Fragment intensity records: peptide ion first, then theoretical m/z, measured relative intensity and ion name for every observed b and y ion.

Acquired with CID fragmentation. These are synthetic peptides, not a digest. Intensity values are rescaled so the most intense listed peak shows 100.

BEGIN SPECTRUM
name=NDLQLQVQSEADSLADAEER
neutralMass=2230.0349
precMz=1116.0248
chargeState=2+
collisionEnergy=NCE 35
        Mass    abundance   Annotation
======================================
     343.161            6           b3
     433.204           11           y3
     471.220           10           b4
     504.241           33           y4
     584.304           20           b5
     619.268           45           y5
     690.305           68           y6
     710.813            1        y13^2
     712.362           22           b6
     760.347            2        y14^2
     803.389           29           y7
     811.431           49           b7
     824.376            1        y15^2
     880.919            4        y16^2
     890.421           55           y8
     939.489           21           b8
     944.948           17        y17^2
    1001.490           23        y18^2
    1005.448           57           y9
    1026.521           12           b9
    1059.003            4        y19^2
    1076.485           76          y10
    1155.564           20          b10
    1205.528           32          y11
    1226.601           24          b11
    1292.560          100          y12
    1341.628           29          b12
    1420.619           82          y13
    1428.660           13          b13
    1519.687           70          y14
    1541.744           25          b14
    1612.781           28          b15
    1647.746           36          y15
    1727.808           19          b16
    1760.830           34          y16
    1798.845           13          b17
    1888.888            4          y17
    1927.888           11          b18
END SPECTRUM

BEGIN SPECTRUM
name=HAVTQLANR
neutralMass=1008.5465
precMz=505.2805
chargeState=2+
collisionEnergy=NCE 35
        Mass    abundance   Annotation
======================================
     175.119            2           y1
     209.103           63           b2
     289.162            4           y2
     308.172           15           b3
     360.199            9           y3
     361.203            2         b7^2
     409.219            3           b4
     473.283           13           y4
     537.278            4           b5
     601.342           12           y5
     650.362            5           b6
     702.389           67           y6
     721.399            4           b7
     801.458          100           y7
     835.442            2           b8
     872.495           37           y8
END SPECTRUM

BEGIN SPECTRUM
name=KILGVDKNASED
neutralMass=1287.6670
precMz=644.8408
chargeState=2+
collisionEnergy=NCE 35
        Mass    abundance   Annotation
======================================
     242.186           10           b2
     263.087            5           y2
     313.697            3         b6^2
     332.151            4         y6^2
     350.119            7           y3
     355.270           20           b3
     412.292            9           b4
     421.157            2           y4
     434.766            2         b8^2
     439.199            3         y8^2
     467.709            2         y9^2
     470.285            8         b9^2
     511.360           84           b5
     513.801           15        b10^2
     524.251            4        y10^2
     535.199            5           y5
     578.322           77        b11^2
     580.793            5        y11^2
     626.387           81           b6
     663.294           36           y6
     754.482           13           b7
     778.321           58           y7
     868.525            6           b8
     877.390           13           y8
     934.411           61           y9
     939.562           31           b9
    1026.594           17          b10
    1047.495          100          y10
    1160.579           35          y11
END SPECTRUM

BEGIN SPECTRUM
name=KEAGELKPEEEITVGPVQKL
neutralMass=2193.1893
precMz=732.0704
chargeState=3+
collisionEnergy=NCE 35
        Mass    abundance   Annotation
======================================
     258.145            3           b2
     260.197            8           y2
     314.669            5         b6^2
     329.182            3           b3
     370.737           10         y7^2
     388.255            5           y3
     427.243            5         b8^2
     487.324            3           y4
     515.246            8           b5
     542.324            3        y10^2
     556.285           10        b10^2
     584.377           28           y5
     606.845           15        y11^2
     620.806           15        b11^2
     628.330           20           b6
     641.398           78           y6
     671.367            5        y12^2
     677.348           40        b12^2
     719.893           15        y13^2
     740.466           15           y7
     756.425           28           b7
     777.406           40        b14^2
     783.940            5        y14^2
     805.917           33        b15^2
     840.483           10        y15^2
     841.514           55           y8
     853.478            8           b8
     854.444           10        b16^2
     903.978           35        b17^2
     905.004           18        y16^2
     933.515           12        y17^2
     954.598           12           y9
     968.007           53        b18^2
     969.033           83        y18^2
     982.520            8           b9
    1032.055           10        b19^2
    1033.554          100        y19^2
    1083.641            8          y10
    1212.683           10          y11
    1438.779            5          y13
END SPECTRUM

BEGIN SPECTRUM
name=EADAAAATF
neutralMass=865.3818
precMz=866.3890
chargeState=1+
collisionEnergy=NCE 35
        Mass    abundance   Annotation
======================================
     316.114            3           b3
     387.151            4           b4
     458.188           11           b5
     480.245            3           y5
     529.225           24           b6
     551.282            2           y6
     600.262           65           b7
     666.309            5           y7
     701.310          100           b8
END SPECTRUM

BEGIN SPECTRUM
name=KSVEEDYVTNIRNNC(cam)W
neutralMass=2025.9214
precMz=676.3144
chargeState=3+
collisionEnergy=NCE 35
        Mass    abundance   Annotation
======================================
     205.097            5           y1
     315.203            2           b3
     344.661            1         b6^2
     365.128            5           y2
     426.193            2         b7^2
     431.703            1         y6^2
     444.245            3           b4
     475.727            2         b8^2
     479.171            3           y3
     488.725            2         y7^2
     526.251            6         b9^2
     539.248            7         y8^2
     573.288            9           b5
     583.272            8        b10^2
     588.783            4         y9^2
     593.214            9           y4
     639.814           33        b11^2
     670.314            2        y10^2
     688.315            3           b6
     717.865           24        b12^2
     727.828            3        y11^2
     749.315           10           y5
     774.886            7        b13^2
     792.349            3        y12^2
     831.908           26        b14^2
     851.378            7           b7
     856.870            1        y13^2
     862.399            5           y6
     911.923          100        b15^2
     950.447           11           b8
     976.442            3           y7
    1051.494            2           b9
    1077.489            3           y8
    1165.537            2          b10
END SPECTRUM

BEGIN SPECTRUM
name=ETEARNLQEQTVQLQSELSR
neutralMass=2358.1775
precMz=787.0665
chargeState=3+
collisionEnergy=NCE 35
        Mass    abundance   Annotation
======================================
     262.151           12           y2
     360.140            1           b3
     375.235           19           y3
     407.706            1         b7^2
     416.730            3         y7^2
     431.177            2           b4
     471.736            5         b8^2
     480.759           12         y8^2
     504.278           23           y4
     530.293            9         y9^2
     536.257            6         b9^2
     580.817            3        y10^2
     587.278            4           b5
     591.310           67           y5
     600.286           10        b10^2
     644.846            5        y11^2
     650.810           19        b11^2
     700.344           53        b12^2
     701.321           27           b6
     709.368            5        y12^2
     719.368           59           y6
     764.374           50        b13^2
     773.397            5        y13^2
     814.405           12           b7
     820.916           65        b14^2
     829.939            4        y14^2
     832.452           49           y7
     884.945           49        b15^2
     886.961            2        y15^2
     928.461           24        b16^2
     942.464           15           b8
     960.511          100           y8
     965.011            1        y16^2
     992.982           20        b17^2
    1000.530            5        y17^2
    1049.524           46        b18^2
    1059.579           18           y9
    1065.051            3        y18^2
    1071.506            8           b9
    1093.040           19        b19^2
    1160.627           10          y10
    1199.565            6          b10
    1288.686            2          y11
    1300.613            5          b11
    1399.681           12          b12
    1417.728            2          y12
END SPECTRUM

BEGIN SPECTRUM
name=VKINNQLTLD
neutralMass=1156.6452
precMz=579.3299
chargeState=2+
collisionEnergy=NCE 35
        Mass    abundance   Annotation
======================================
     228.171           12           b2
     247.129           34           y2
     341.255           11           b3
     348.177           20           y3
     349.203            3         b6^2
     405.745            2         b7^2
     455.298           14           b4
     456.269           25         b8^2
     461.261           25           y4
     512.811           78         b9^2
     529.796            5         y9^2
     569.341            9           b5
     589.319           12           y5
     697.399           38           b6
     703.362           16           y6
     810.483           70           b7
     817.405            7           y7
     911.531          100           b8
     930.489           28           y8
    1024.615            7           b9
    1058.584            2           y9
END SPECTRUM

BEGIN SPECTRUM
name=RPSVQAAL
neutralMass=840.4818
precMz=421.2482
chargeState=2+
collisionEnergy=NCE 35
        Mass    abundance   Annotation
======================================
     132.102            7           y1
     203.139            7           y2
     254.161            3           b2
     274.176            3           y3
     320.182           20         b6^2
     341.193            3           b3
     355.701          100         b7^2
     402.235            2           y4
     440.262            4           b4
     568.320            8           b5
     639.357           20           b6
     710.394           37           b7
END SPECTRUM

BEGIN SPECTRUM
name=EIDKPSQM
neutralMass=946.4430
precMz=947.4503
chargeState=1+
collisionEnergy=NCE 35
        Mass    abundance   Annotation
======================================
     278.117            3           y2
     358.161            6           b3
     365.149            3           y3
     462.202          100           y4
     486.256           14           b4
     583.309            7           b5
     590.297           47           y5
     670.341            8           b6
     705.324           38           y6
     798.399           38           b7
     818.408           12           y7
END SPECTRUM

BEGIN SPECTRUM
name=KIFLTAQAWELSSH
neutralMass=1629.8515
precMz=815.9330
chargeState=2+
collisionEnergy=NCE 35
        Mass    abundance   Annotation
======================================
     242.186            2           b2
     243.109            6           y2
     330.141           16           y3
     389.255            7           b3
     415.196            4         y7^2
     443.225           22           y4
     479.225            1         y8^2
     502.339           21           b4
     530.303            1         b9^2
     565.267            1        y10^2
     572.267           27           y5
     594.824            2        b10^2
     603.386           21           b5
     621.809            1        y11^2
     651.366            2        b11^2
     674.424           27           b6
     695.344            8        y12^2
     738.398            1        b13^2
     751.886            8        y13^2
     758.347           60           y6
     802.482           22           b7
     829.384           43           y7
     873.519           36           b8
     957.442           38           y8
    1028.480           82           y9
    1059.599           28           b9
    1129.527          100          y10
    1188.641           33          b10
    1242.611           37          y11
    1301.725           38          b11
    1388.757           25          b12
    1389.680           75          y12
    1475.789           30          b13
    1502.764           16          y13
END SPECTRUM